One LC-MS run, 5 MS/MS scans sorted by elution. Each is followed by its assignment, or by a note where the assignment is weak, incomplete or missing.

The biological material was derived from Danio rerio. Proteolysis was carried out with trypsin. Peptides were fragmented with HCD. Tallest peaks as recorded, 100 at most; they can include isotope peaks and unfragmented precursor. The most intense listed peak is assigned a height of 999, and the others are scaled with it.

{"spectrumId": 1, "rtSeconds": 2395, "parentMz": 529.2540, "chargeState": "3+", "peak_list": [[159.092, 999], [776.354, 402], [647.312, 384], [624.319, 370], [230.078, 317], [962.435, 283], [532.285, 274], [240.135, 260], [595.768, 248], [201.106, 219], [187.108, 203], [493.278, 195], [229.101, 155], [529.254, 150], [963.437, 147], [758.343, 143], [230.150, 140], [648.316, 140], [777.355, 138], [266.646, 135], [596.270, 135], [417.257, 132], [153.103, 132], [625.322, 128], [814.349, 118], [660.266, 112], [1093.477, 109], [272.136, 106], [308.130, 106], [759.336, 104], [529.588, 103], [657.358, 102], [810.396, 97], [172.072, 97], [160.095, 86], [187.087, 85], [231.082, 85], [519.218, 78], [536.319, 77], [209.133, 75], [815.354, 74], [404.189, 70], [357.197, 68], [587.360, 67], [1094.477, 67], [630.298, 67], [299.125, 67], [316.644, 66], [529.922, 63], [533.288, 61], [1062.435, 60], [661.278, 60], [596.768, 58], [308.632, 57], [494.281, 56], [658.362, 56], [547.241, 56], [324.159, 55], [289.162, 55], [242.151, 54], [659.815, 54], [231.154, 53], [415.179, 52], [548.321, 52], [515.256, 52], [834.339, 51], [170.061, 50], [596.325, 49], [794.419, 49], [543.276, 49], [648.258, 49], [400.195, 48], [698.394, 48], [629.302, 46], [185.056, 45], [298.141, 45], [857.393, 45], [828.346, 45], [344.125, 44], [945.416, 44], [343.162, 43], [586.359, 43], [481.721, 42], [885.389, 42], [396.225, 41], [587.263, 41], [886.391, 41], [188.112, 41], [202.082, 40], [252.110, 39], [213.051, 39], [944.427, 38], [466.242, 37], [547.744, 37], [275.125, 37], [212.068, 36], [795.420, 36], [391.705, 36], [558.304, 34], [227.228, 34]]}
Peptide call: D[-18.0106]GIKPMWEDDRNK (probable, 85%)
Chemical formula: C68H104N20O22S | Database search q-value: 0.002 | Protein's organism: Danio rerio | Neutral mass: 1584.740 Da
Matched peaks: 417.26 = y3; 209.13 = y3++; 532.29 = y4; 266.65 = y4++; 647.31 = y5; 324.16 = y5++; 776.35 = y6; 962.44 = y7; 481.72 = y7++; 1093.48 = y8; 547.24 = y8++; 595.77 = y9++; 659.82 = y10++; 396.23 = b4; 493.28 = b5; 624.32 = b6; 810.40 = b7; 515.26 = y4-NH3; 629.30 = y5-H2O; 758.34 = y6-H2O; 944.43 = y7-H2O; 945.42 = y7-NH3; 240.14 = a3; 596.33 = a6; 529.25 = precursor+++; 201.11 = PM-CO internal; 229.10 = PM internal; 272.14 = DR internal; 357.20 = KPM internal; 415.18 = PMW internal; 543.28 = KPMW internal; 159.09 = W immonium; 160.10 = W immonium 13C; 494.28 = b5 13C; 529.59 = precursor+++ 13C; 529.92 = precursor+++ 13C2; 533.29 = y4 13C; 547.74 = y8++ 13C; 596.27 = y9++ 13C; 596.77 = y9++ 13C2; 625.32 = b6 13C; 648.32 = y5 13C; 777.36 = y6 13C; 963.44 = y7 13C; 1094.48 = y8 13C

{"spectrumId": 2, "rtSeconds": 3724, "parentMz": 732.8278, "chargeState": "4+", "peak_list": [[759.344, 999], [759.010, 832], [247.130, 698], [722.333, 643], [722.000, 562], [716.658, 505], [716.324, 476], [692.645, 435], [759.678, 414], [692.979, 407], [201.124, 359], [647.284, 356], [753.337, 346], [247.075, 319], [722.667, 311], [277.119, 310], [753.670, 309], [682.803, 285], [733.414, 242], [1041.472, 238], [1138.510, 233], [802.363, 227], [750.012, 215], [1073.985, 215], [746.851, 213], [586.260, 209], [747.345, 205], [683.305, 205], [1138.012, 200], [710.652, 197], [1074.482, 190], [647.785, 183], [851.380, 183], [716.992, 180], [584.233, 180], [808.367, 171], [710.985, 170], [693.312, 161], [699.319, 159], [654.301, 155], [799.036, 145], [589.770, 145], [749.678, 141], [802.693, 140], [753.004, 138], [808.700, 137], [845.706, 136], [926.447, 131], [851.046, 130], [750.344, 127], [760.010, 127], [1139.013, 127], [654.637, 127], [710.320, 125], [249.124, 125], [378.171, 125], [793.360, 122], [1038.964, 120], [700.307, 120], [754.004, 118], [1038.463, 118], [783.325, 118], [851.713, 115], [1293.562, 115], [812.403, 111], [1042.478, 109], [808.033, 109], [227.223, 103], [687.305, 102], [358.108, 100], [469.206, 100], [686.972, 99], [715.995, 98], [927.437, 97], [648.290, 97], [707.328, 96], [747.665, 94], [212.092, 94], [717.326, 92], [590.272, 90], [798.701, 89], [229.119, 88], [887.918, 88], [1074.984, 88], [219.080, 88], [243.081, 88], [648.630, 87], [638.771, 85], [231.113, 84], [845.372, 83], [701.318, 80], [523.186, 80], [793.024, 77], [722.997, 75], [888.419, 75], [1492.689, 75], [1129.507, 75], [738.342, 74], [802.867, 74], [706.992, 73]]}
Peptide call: RNEANNINN[+0.9840]HDAKPGQGEDAQFEMDI (likely, 80%); or RNEANNIN[+0.9840]NHDAKPGQGEDAQFEMDI (unlikely, 20%)
Too few site-determining ions to place the modification firmly.
Protein's organism: Danio rerio | Neutral mass: 2927.282 Da
Matched peaks (first sequence): 247.13 = y2; 378.17 = y3; 699.32 = b6; 812.40 = b7; 926.45 = b8; 1041.47 = b9; 589.77 = b10++; 1293.56 = b11; 647.28 = b11++; 682.80 = b12++; 1492.69 = b13; 746.85 = b13++; 887.92 = b16++; 654.30 = b18+++; 1038.46 = b19++; 692.65 = b19+++; 1073.99 = b20++; 716.32 = b20+++; 1138.01 = b21++; 759.01 = b21+++; 808.03 = b22+++; 851.05 = b23+++; 229.12 = y2-H2O; 638.77 = b11-NH3++; 738.34 = b13-NH3++; 1129.51 = b21-NH3++; 219.08 = MD-CO internal; 247.08 = MD internal; 249.12 = FE-CO internal; 277.12 = FE internal; 469.21 = PGQGE internal; 523.19 = FEMD internal; 584.23 = PGQGED internal; 590.27 = b10++ 13C; 647.79 = b11++ 13C; 648.29 = b11++ 13C2; 654.64 = b18+++ 13C; 683.31 = b12++ 13C; 692.98 = b19+++ 13C; 693.31 = b19+++ 13C2; 716.66 = b20+++ 13C; 716.99 = b20+++ 13C2; 717.33 = b20+++ 13C3; 759.34 = b21+++ 13C; 759.68 = b21+++ 13C2; 760.01 = b21+++ 13C3; 808.37 = b22+++ 13C; 808.70 = b22+++ 13C2; 851.38 = b23+++ 13C; 851.71 = b23+++ 13C2; 888.42 = b16++ 13C; 1038.96 = b19++ 13C; 1042.48 = b9 13C; 1074.48 = b20++ 13C; 1074.98 = b20++ 13C2; 1138.51 = b21++ 13C; 1139.01 = b21++ 13C2

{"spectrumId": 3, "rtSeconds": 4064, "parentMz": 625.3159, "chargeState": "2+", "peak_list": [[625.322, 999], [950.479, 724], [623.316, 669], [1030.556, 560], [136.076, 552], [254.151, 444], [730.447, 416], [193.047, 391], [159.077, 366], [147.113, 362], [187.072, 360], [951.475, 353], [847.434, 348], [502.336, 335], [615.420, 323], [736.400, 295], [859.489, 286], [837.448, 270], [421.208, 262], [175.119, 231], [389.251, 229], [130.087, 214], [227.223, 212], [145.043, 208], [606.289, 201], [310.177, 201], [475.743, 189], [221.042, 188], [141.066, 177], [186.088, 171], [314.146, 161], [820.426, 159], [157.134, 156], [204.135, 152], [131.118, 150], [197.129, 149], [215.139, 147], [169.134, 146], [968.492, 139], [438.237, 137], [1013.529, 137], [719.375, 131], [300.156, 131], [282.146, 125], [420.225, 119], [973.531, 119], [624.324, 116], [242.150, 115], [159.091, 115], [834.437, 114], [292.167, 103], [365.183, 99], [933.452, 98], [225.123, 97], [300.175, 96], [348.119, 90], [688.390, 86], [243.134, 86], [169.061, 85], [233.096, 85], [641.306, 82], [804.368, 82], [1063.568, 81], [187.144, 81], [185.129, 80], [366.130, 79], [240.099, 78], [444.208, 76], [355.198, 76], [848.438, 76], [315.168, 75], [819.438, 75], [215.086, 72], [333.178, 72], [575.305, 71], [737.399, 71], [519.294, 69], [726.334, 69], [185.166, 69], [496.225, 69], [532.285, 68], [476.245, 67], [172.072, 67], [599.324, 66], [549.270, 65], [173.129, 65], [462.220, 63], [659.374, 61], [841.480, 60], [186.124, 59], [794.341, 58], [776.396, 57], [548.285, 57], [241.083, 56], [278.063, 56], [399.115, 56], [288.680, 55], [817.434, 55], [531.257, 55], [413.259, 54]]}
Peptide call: DAIMT[-18.0106]IGQQYK (possible, 50%)
Neutral mass: 1248.617 Da
Matched peaks: 147.11 = y1; 310.18 = y2; 438.24 = y3; 623.32 = y5; 736.40 = y6; 819.44 = y7; 950.48 = y8; 475.74 = y8++; 1063.57 = y9; 532.29 = y9++; 187.07 = b2; 300.16 = b3; 130.09 = y1-NH3; 292.17 = y2-H2O; 420.23 = y3-H2O; 421.21 = y3-NH3; 548.29 = y4-H2O; 549.27 = y4-NH3; 606.29 = y5-NH3; 719.38 = y6-NH3; 933.45 = y8-NH3; 169.06 = b2-H2O; 282.15 = b3-H2O; 496.23 = b5-H2O; 159.08 = a2; 625.32 = precursor++; 254.15 = T[-18.0106]IG internal; 314.15 = GQQ internal; 136.08 = Y immonium; 476.25 = y8++ 13C; 624.32 = y5 13C; 737.40 = y6 13C; 951.48 = y8 13C

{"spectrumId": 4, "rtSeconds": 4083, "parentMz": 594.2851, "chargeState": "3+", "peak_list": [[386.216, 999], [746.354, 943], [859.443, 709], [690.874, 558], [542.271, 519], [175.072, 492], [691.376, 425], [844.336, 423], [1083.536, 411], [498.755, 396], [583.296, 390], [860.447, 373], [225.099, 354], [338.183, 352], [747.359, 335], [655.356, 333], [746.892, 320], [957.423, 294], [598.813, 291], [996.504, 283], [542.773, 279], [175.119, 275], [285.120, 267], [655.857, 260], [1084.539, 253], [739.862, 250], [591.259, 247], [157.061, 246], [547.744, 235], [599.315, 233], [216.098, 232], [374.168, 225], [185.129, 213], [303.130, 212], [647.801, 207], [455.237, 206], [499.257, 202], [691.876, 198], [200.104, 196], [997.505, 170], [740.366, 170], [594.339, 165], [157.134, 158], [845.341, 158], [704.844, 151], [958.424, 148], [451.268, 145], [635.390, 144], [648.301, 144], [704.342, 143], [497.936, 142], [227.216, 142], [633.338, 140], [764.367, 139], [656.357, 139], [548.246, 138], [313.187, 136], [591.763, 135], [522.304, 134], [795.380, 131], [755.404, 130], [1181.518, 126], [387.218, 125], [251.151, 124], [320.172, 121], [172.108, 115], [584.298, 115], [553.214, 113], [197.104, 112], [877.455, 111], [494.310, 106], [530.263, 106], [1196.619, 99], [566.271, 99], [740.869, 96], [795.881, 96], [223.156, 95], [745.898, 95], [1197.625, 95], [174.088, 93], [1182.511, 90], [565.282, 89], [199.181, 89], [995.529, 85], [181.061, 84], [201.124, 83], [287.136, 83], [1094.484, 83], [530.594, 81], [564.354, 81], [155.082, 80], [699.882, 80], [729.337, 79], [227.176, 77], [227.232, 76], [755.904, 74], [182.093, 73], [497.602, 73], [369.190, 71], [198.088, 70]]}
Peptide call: SSQALLSHLYQS[+79.9663]PNR (confident, 99%)
Chemical formula: C73H118N23O27P | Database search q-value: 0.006 | Protein's organism: Danio rerio | Neutral mass: 1779.833 Da
Matched peaks: 175.12 = y1; 386.22 = y3; 553.21 = y4; 844.34 = y6; 957.42 = y7; 1094.48 = y8; 547.74 = y8++; 1181.52 = y9; 591.26 = y9++; 647.80 = y10++; 704.34 = y11++; 739.86 = y12++; 175.07 = b2; 303.13 = b3; 374.17 = b4; 369.19 = y3-NH3; 455.24 = y4-H3PO4; 583.30 = y5-H3PO4; 746.35 = y6-H3PO4; 859.44 = y7-H3PO4; 996.50 = y8-H3PO4; 498.76 = y8-H3PO4++; 1196.62 = y10-H3PO4; 598.81 = y10-H3PO4++; 655.36 = y11-H3PO4++; 690.87 = y12-H3PO4++; 795.38 = y13-NH3++; 157.06 = b2-H2O; 285.12 = b3-H2O; 157.13 = AL-CO internal; 172.11 = QA-CO internal; 185.13 = AL internal; 197.10 = SH-CO internal; 198.09 = SQ-H2O internal; 199.18 = LL-CO internal; 200.10 = QA internal; 201.12 = LS internal; 216.10 = SQ internal; 223.16 = HL-CO internal; 225.10 = SH internal; 227.18 = LL internal; 251.15 = HL internal; 287.14 = SQA internal; 313.19 = QAL internal; 320.17 = LSH-H2O internal; 338.18 = LSH internal; 451.27 = LLSH internal; 542.27 = HLYQ internal; 387.22 = y3 13C; 499.26 = y8-H3PO4++ 13C; 548.25 = y8++ 13C; 584.30 = y5-H3PO4 13C; 591.76 = y9++ 13C; 599.32 = y10-H3PO4++ 13C; 648.30 = y10++ 13C; 655.86 = y11-H3PO4++ 13C; 656.36 = y11-H3PO4++ 13C2; 691.38 = y12-H3PO4++ 13C; 691.88 = y12-H3PO4++ 13C2; 704.84 = y11++ 13C; 740.37 = y12++ 13C; 740.87 = y12++ 13C2; 747.36 = y6-H3PO4 13C; 795.88 = y13-NH3++ 13C; 845.34 = y6 13C; 860.45 = y7-H3PO4 13C; 958.42 = y7 13C; 997.51 = y8-H3PO4 13C; 1182.51 = y9 13C; 1197.63 = y10-H3PO4 13C

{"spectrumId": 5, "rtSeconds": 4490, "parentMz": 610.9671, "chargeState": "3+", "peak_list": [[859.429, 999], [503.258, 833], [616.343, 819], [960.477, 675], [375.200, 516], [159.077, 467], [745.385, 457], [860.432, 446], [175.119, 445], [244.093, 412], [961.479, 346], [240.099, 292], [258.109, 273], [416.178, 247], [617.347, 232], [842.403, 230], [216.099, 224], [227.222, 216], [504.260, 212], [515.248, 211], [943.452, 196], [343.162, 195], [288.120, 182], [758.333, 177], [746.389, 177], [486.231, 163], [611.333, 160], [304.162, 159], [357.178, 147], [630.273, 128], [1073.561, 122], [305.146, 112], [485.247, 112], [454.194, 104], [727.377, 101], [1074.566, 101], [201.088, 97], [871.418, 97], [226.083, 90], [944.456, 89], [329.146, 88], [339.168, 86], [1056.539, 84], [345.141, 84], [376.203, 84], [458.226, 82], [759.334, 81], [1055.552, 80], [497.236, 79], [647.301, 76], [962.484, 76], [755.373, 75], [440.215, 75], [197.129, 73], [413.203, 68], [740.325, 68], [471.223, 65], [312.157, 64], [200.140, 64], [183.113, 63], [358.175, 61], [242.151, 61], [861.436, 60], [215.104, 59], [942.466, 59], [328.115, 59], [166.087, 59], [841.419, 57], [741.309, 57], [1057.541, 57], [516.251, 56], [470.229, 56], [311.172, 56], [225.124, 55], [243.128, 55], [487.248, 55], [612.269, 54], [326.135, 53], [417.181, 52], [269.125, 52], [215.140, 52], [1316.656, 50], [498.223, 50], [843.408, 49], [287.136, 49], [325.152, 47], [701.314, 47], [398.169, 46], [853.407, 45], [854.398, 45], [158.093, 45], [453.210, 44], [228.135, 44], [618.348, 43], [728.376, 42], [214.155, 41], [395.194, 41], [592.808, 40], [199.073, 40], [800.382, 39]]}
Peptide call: SAQ[+0.9840]QVDQLTNELQAER (probable, 85%); or SAQQ[+0.9840]VDQLTNELQAER (unlikely, 15%)
Too few site-determining ions to place the modification firmly.
Chemical formula: C74H123N23O31 | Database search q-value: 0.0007 | Protein's organism: Danio rerio | Neutral mass: 1829.879 Da
Matched peaks (first sequence): 175.12 = y1; 304.16 = y2; 375.20 = y3; 503.26 = y4; 616.34 = y5; 745.39 = y6; 859.43 = y7; 960.48 = y8; 1073.56 = y9; 1316.66 = y11; 159.08 = b2; 288.12 = b3; 416.18 = b4; 515.25 = b5; 630.27 = b6; 758.33 = b7; 871.42 = b8; 158.09 = y1-NH3; 287.14 = y2-NH3; 358.18 = y3-NH3; 485.25 = y4-H2O; 486.23 = y4-NH3; 243.13 = y4-H2O++; 727.38 = y6-H2O; 841.42 = y7-H2O; 842.40 = y7-NH3; 942.47 = y8-H2O; 943.45 = y8-NH3; 1055.55 = y9-H2O; 1056.54 = y9-NH3; 398.17 = b4-H2O; 497.24 = b5-H2O; 498.22 = b5-NH3; 740.33 = b7-H2O; 741.31 = b7-NH3; 853.41 = b8-H2O; 854.40 = b8-NH3; 197.13 = LT-H2O internal; 200.14 = QV-CO internal; 201.09 = AQ[+0.9840] internal; 214.16 = QL-CO internal; 215.10 = VD internal; 215.14 = LT internal; 216.10 = TN internal; 228.14 = QV internal; 242.15 = QL internal; 244.09 = DQ internal; 258.11 = Q[+0.9840]Q internal; 329.15 = AQ[+0.9840]Q internal; 343.16 = QVD internal; 345.14 = TNE internal; 357.18 = Q[+0.9840]QV internal; 458.23 = DQLT internal; 471.22 = QVDQ internal; 376.20 = y3 13C; 417.18 = b4 13C; 504.26 = y4 13C; 516.25 = b5 13C; 617.35 = y5 13C; 618.35 = y5 13C2; 728.38 = y6-H2O 13C; 746.39 = y6 13C; 759.33 = b7 13C; 843.41 = y7-NH3 13C; 860.43 = y7 13C; 861.44 = y7 13C2; 944.46 = y8-NH3 13C; 961.48 = y8 13C; 962.48 = y8 13C2; 1057.54 = y9-NH3 13C; 1074.57 = y9 13C